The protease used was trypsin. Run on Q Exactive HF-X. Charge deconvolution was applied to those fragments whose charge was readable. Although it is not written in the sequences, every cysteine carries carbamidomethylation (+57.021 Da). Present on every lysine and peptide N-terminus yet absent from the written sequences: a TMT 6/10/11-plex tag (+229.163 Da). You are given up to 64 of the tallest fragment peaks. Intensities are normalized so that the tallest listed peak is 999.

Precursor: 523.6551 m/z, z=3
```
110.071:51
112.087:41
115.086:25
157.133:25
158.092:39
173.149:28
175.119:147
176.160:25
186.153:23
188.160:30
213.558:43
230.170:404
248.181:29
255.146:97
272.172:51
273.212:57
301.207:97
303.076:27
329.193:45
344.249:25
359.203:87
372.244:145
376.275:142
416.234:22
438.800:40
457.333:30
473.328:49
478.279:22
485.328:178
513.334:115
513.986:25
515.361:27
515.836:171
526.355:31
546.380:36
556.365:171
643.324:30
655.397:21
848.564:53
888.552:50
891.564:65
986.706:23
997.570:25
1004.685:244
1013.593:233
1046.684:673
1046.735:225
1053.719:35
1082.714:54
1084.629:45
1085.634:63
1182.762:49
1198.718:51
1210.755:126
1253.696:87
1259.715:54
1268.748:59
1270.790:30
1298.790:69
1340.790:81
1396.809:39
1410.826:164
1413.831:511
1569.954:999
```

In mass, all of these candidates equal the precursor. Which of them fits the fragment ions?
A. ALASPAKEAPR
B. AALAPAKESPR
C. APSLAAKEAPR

Choice B, AALAPAKESPR. Matched b and y ion counts: 6 for A, 11 for B and 4 for C.

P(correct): 99%
Ions assigned: 112.087 -> immonium R-NH3, 158.092 -> y1-NH3+, 175.119 -> y1+, 230.170 -> whole tag, 255.146 -> y2-NH3+, 272.172 -> y2+, 273.212 -> a1+, 301.207 -> b1+, 344.249 -> a2+, 359.203 -> y3+, 372.244 -> b2+, 457.333 -> a3+, 485.328 -> b3+, 526.355 -> int. PAK, 556.365 -> b4+, 655.397 -> int. PAKE, 1013.593 -> y7+, 1084.629 -> y8+, 1182.762 -> a8+, 1210.755 -> b8+, 1268.748 -> y10+